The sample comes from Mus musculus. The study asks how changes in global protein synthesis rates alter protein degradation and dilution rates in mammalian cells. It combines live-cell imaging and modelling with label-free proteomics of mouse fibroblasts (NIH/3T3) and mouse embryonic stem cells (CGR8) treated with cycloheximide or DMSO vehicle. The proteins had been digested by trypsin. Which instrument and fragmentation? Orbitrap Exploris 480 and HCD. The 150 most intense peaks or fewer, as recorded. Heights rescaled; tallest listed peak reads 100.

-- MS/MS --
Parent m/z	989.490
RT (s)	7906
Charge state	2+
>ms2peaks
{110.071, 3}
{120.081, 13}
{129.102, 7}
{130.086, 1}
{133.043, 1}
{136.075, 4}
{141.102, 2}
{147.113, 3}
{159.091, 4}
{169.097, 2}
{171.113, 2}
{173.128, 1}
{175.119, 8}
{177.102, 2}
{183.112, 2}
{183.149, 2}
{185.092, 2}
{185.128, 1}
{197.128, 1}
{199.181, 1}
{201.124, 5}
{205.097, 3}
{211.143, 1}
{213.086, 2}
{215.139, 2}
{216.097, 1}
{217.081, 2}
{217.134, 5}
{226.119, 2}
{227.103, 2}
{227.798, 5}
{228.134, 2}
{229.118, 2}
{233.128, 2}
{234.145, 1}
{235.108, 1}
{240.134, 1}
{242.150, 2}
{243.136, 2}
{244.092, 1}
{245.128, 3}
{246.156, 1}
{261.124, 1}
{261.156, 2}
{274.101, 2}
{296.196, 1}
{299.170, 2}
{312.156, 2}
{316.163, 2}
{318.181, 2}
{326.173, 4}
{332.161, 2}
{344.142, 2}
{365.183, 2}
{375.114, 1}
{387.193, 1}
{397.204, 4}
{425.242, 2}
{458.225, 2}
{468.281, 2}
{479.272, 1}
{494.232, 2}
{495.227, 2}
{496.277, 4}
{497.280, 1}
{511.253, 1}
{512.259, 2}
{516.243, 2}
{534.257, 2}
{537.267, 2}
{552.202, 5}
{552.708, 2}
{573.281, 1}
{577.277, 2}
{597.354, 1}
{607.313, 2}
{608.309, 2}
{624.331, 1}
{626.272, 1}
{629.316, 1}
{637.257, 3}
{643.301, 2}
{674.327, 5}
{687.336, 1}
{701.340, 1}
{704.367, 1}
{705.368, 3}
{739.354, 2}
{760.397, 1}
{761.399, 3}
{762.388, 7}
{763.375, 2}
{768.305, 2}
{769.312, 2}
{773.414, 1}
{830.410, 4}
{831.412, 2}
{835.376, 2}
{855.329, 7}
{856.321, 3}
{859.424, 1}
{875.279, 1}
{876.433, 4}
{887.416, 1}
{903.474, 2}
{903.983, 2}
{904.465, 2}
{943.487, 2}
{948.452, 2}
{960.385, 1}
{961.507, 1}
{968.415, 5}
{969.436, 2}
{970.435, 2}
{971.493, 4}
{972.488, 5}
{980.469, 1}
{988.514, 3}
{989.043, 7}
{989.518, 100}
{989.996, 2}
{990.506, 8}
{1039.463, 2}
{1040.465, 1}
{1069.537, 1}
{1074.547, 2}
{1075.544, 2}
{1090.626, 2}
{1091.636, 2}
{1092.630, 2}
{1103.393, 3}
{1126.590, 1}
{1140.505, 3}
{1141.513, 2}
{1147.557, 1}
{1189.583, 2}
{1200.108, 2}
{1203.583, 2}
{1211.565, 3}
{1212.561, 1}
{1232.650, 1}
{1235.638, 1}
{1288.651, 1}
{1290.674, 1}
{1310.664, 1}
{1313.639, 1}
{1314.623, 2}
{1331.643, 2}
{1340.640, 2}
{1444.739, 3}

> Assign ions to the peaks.
147.113 (y1), 261.156 (y2), 537.267 (y4), 674.327 (y5), 830.410 (y7), 1074.547 (y9), 1203.583 (y10), 1331.643 (y11), 1444.739 (y12), 205.097 (b2), 318.181 (b3), 534.257 (b5), 859.424 (b15(2+)), 129.102 (y1-H2O), 130.086 (y1-NH3), 1313.639 (y11-H2O), 1314.623 (y11-NH3), 516.243 (b5-H2O), 887.416 (b8-NH3), 177.102 (a2), 458.225 (int. SELQ), 110.071 (Imm-H), 120.081 (Imm-F), 831.412 (y7 13C)

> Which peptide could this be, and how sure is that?
1. GFLSELQEMLGVHFENK: 0.99
Probable second peptide in the scan: DFVTNLVNSLDVGSDNIR, 2+, precursor 989.50. Ions: 175.119 (y1), 760.397 (y7), 1075.544 (y10), 1189.583 (y11), 1288.651 (y12)